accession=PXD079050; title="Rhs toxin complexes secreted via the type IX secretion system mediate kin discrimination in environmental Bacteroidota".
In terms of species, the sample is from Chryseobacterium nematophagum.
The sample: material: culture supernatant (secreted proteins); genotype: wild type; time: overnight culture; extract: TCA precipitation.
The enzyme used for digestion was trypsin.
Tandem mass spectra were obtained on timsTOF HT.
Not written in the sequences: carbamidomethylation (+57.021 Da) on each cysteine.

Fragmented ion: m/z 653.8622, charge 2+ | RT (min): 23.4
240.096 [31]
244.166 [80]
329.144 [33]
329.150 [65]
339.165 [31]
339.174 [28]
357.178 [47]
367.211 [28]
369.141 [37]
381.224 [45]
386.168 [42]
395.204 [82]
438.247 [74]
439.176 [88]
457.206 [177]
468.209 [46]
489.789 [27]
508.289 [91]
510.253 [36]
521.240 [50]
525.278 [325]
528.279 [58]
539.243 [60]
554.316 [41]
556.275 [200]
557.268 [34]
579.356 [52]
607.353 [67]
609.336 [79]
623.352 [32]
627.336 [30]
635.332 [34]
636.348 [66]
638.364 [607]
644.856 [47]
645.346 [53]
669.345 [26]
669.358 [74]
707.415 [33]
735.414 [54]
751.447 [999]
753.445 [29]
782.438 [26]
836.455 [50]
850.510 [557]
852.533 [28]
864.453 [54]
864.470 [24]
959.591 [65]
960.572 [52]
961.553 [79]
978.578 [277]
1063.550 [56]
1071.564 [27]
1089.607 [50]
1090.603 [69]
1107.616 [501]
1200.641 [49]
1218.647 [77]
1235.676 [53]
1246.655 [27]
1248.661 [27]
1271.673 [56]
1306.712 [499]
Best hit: AQEQVILSGHPK (very strong, 99%)
Modifications: none
Calculated monoisotopic mass: 1305.7041 Da
Intensity explained: 80%
Bond coverage: 10 of 11
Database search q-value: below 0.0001
Measured neutral mass: 1305.710 Da
Order not fixed by the main ion series: P11-K12
Matched peaks:
244.166 y2
329.144 b3
339.165 internal-EQV-H2O
357.178 internal-EQV
381.224 y3
386.168 internal-QEQ
395.204 internal-LSGH
438.247 y4
457.206 b4
489.789 y9 2+
525.278 y5
528.279 a5
539.243 b5-NH3
554.316 y10 2+
556.275 b5
609.336 y11-H2O 2+
638.364 y6
644.856 parent-H2O 2+
645.346 parent-NH3 2+
669.358 b6
751.447 y7
782.438 b7
850.510 y8
960.572 y9-H2O
961.553 y9-NH3
978.578 y9
1063.550 b10
1089.607 y10-H2O
1090.603 y10-NH3
1107.616 y10
1218.647 y11-NH3
1235.676 y11
1306.712 parent